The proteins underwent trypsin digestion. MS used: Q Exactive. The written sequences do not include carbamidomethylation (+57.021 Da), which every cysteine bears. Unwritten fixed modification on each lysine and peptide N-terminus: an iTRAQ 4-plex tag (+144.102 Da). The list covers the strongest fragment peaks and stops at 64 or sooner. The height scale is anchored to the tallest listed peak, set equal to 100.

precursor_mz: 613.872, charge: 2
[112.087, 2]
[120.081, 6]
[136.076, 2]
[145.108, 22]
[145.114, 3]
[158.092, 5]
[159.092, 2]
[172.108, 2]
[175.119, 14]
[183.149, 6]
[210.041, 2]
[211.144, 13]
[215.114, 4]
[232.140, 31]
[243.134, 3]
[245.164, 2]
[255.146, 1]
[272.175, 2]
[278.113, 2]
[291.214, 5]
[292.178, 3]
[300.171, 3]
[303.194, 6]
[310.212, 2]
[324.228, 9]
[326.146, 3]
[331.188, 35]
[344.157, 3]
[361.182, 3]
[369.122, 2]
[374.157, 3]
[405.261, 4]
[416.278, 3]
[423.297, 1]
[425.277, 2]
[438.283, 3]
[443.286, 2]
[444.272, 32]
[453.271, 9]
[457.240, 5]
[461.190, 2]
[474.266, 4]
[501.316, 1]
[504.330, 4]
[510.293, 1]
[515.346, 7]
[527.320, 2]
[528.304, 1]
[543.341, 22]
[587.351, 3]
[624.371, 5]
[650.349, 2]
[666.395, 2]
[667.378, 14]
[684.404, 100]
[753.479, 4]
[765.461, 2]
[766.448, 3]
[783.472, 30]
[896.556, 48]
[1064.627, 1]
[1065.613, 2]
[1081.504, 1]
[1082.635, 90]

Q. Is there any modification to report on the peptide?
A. No modification to report.

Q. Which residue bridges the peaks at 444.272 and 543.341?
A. Subtraction gives 99.069, which matches the residue mass of valine (V) (99.068).

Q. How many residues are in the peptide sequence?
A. Residue count: 9.

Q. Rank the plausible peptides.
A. WLVPLLEGR, probability 0.99

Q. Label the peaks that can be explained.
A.
- y1+, 175.12
- y2+, 232.14
- y3+, 361.18
- y4+, 474.27
- y5+, 587.35
- y6+, 684.40
- y7+, 783.47
- y8+, 896.56
- b1+, 331.19
- b2+, 444.27
- b3+, 543.34
- b5+, 753.48
- y1-NH3+, 158.09
- y2-NH3+, 215.11
- y3-NH3+, 344.16
- y4-NH3+, 457.24
- y6-H2O+, 666.40
- y6-NH3+, 667.38
- y7-H2O+, 765.46
- y7-NH3+, 766.45
- a1+, 303.19
- a2+, 416.28
- a3+, 515.35
- int. PL-CO, 183.15
- int. PL, 211.14
- int. LE, 243.13
- int. LVP, 310.21
- int. PLL, 324.23
- int. LVPL, 423.30
- int. PLLE, 453.27
- int. PLLEG, 510.29
- immonium R-NH3, 112.09
- immonium W, 159.09
- cleaved tag, 145.11